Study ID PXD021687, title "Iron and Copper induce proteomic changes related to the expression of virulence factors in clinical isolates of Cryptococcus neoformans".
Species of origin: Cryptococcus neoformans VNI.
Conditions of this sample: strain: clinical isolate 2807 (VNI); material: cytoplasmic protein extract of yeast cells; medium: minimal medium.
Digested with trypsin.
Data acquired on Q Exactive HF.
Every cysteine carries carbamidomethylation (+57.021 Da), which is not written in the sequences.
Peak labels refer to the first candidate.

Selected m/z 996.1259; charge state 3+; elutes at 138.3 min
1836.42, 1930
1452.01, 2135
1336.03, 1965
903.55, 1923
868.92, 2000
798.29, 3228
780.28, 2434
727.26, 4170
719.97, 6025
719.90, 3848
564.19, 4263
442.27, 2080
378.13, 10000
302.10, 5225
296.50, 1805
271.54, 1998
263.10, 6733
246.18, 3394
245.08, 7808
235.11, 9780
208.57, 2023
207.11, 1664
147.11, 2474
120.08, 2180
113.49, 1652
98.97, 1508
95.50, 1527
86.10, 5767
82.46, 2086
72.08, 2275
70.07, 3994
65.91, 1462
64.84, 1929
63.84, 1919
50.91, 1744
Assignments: 70.07 -> imm(P), 72.08 -> imm(V), 86.10 -> imm(L/I), 120.08 -> imm(F), 147.11 -> y1, 235.11 -> a2, 245.08 -> internal-DE, 246.18 -> y2, 263.10 -> b2, 302.10 -> internal-DEG, 378.13 -> b3, 564.19 -> b5, 727.26 -> b6, 780.28 -> b7-18, 798.29 -> b7
Match: DFDEGYAVFPSGEIAHADVDELSEFVK
Certainty: fairly high, 90%
Modifications: none
Calculated mass: 2985.3556 Da
Bonds covered: 7 of 26
Taxon: Cryptococcus neoformans
Precursor neutral mass: 2985.356 Da
Residues the ladder does not order: D1-F2, E4-G5, V8-F25